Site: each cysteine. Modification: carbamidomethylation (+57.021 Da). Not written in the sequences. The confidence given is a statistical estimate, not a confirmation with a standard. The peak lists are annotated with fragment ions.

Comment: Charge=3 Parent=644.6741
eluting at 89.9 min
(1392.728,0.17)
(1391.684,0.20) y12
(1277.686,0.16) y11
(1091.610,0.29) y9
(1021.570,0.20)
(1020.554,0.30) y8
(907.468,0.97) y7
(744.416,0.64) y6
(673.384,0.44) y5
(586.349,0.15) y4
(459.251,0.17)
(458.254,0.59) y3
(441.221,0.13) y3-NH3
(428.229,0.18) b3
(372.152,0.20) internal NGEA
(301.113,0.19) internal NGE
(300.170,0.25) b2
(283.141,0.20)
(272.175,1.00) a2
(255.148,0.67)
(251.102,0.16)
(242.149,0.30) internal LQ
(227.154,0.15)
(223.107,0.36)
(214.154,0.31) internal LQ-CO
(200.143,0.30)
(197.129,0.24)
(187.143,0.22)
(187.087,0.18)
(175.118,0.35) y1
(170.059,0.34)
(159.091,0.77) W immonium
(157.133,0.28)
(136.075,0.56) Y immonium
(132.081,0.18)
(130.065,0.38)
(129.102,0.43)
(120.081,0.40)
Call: WLQINGEAIYASKPWR
Confidence: 99%
Elemental formula: C91H134N24O23
Precursor mass error: -2.5 ppm
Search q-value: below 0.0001
From protein: Tissue alpha-L-fucosidase (Fuca1, P17164)
Residues: 357-372
Taxon: Rattus norvegicus
Precursor neutral mass: 1931.000 Da
Order not fixed by the main ion series: W1-L2, G6-E7, P14-W15

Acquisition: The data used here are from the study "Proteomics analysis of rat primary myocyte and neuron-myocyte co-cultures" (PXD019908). The sample was sourced from Rattus norvegicus. Protease: trypsin. Note that the instrument was Q Exactive.